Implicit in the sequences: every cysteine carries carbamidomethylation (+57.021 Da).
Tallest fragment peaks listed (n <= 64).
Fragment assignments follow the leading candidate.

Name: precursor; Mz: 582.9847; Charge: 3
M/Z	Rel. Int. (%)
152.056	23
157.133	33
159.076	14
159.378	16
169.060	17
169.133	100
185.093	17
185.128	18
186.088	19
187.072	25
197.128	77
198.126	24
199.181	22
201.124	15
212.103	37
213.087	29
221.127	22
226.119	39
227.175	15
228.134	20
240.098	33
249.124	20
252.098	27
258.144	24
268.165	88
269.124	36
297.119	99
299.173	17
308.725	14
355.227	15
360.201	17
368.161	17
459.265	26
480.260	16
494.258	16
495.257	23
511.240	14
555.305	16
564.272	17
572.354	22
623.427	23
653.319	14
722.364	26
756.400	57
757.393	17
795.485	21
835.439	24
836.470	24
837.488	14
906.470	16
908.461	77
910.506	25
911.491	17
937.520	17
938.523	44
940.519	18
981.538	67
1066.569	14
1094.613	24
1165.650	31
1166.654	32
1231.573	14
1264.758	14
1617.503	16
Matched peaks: 623.43 [y5], 795.49 [y7], 910.51 [y8], 981.54 [y9], 1094.61 [y10], 1165.65 [y11], 187.07 [b2], 653.32 [b8], 169.06 [b2-H2O], 240.10 [b3-H2O], 297.12 [b4-H2O], 368.16 [b5-H2O], 564.27 [b7-H2O], 159.08 [a2], 186.09 [internal GAG], 226.12 [internal GAP], 268.17 [internal APV], 1166.65 [y11 13C]
Suggested sequence: EGAGAPVAIADGN[Deamidated]HLLLK (0.80)
Precursor neutral mass: 1745.932 Da

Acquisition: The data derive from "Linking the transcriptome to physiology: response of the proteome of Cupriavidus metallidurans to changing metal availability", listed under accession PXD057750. The sample is from Cupriavidus metallidurans CH34. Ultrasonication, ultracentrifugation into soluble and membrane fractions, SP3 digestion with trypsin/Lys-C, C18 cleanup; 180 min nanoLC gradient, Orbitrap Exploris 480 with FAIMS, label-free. Sample conditions: medium: Tris-buffered mineral salt medium with sodium gluconate. Cleaved with trypsin. Spectra from Orbitrap Exploris 480, fragmentation method HCD.